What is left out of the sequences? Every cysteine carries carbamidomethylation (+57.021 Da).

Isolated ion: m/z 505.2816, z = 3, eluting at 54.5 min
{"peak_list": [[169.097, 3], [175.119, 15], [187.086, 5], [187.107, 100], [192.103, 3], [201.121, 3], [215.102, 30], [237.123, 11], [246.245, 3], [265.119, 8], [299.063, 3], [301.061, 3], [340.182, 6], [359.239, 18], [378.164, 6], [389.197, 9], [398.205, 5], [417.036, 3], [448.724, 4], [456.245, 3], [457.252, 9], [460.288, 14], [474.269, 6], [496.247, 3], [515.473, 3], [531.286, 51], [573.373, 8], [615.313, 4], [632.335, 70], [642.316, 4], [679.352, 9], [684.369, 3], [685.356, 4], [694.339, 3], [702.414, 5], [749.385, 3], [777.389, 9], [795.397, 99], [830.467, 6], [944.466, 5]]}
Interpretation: QKAQVEQELTALR - 99%
Modifications: none
Molecular formula: C64H112N20O22
Calculated mass: 1512.8260 Da
Precursor mass error: -2.0 ppm
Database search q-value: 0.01
Protein's organism: Cricetulus griseus
Measured neutral mass: 1512.823 Da
Residues whose order the peaks leave open: Q1-E6, A11-L12
Explained peaks: 175.119 y1, 359.239 y3, 398.205 b7-17^2, 460.288 y4, 573.373 y5, 684.369 b6, 702.414 y6, 795.397 b7-17, 830.467 y7
Another precursor seems to contribute: DVYTGDALR, 2+, precursor 505.25. Ions: 215.102 b2, 378.164 b3, 474.269 y4, 531.286 y5, 632.335 y6

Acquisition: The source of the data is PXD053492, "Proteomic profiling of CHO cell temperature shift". This one is from Cricetulus griseus. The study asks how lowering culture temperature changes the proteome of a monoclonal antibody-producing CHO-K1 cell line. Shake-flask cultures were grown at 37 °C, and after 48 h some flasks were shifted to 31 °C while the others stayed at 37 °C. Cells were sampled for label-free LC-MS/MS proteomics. Digestion enzyme: trypsin. For these measurements the instrument was Orbitrap Eclipse and fragmentation was done by HCD.